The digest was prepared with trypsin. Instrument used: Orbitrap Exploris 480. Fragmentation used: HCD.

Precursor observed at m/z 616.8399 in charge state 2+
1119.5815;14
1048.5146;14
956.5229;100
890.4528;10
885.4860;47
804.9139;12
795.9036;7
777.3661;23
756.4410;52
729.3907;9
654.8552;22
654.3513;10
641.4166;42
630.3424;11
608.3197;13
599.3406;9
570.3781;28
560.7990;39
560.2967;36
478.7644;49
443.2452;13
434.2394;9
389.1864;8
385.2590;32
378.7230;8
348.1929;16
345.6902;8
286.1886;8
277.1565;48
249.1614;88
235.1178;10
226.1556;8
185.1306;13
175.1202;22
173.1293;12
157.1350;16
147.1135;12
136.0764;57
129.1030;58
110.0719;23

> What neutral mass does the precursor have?
Subtract 1.00728 from the m/z and multiply the result by 2: 1231.665 Da.

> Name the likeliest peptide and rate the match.
LYAEDAGKPLR
Probability correct: 0.99

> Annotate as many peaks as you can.
  136.0764 Imm-Y
  175.1202 y1
  226.1556 KP internal
  249.1614 a2
  277.1565 b2
  348.1929 b3
  378.7230 y7++
  385.2590 y3
  434.2394 y8-H2O++
  443.2452 y8++
  478.7644 y9++
  560.2967 y10++
  560.7990 y10++ isotope
  570.3781 y5
  608.3197 precursor-NH3++
  641.4166 y6
  756.4410 y7
  885.4860 y8
  956.5229 y9
  1119.5815 y10

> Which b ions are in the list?
b2 and b3.

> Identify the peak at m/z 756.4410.
The signal at m/z 756.4410 corresponds to y7, namely the last 7 residues (DAGKPLR), charge 1+.

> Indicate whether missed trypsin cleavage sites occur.
The peptide contains none.